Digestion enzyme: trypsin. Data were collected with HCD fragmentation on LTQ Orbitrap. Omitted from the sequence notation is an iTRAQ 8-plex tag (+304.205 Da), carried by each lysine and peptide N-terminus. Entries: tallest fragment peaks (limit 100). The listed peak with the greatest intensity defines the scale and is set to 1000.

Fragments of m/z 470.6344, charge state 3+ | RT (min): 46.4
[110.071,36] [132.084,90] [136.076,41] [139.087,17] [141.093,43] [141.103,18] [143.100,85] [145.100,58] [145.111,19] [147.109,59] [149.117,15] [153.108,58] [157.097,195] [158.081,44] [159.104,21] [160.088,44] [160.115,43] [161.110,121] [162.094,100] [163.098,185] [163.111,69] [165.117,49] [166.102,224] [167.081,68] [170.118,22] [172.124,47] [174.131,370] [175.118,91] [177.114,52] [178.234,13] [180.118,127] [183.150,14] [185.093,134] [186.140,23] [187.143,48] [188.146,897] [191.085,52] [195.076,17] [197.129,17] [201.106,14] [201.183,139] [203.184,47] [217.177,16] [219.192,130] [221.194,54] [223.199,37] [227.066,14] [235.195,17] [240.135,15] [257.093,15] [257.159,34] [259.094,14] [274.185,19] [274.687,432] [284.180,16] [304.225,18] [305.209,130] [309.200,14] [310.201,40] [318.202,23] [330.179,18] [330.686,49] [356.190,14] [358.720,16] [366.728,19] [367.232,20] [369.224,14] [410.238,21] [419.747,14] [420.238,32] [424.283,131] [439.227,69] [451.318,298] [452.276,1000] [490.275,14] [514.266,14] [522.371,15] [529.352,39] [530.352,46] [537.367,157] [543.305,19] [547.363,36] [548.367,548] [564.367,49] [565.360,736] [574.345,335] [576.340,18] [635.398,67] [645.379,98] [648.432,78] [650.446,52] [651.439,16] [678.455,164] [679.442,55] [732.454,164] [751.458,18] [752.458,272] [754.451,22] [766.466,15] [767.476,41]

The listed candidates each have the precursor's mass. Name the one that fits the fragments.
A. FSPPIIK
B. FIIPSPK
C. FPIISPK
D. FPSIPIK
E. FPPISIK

Answer: B

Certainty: 98%
Fragment matches: y2^2 = 274.69; intact tag = 305.21; y3-H2O^2 = 309.20; y3^2 = 318.20; y4^2 = 366.73; a1 = 424.28; y1 = 451.32; b1 = 452.28; a2 = 537.37; y2 = 548.37; b2 = 565.36; y3 = 635.40; a3 = 650.45; y4 = 732.45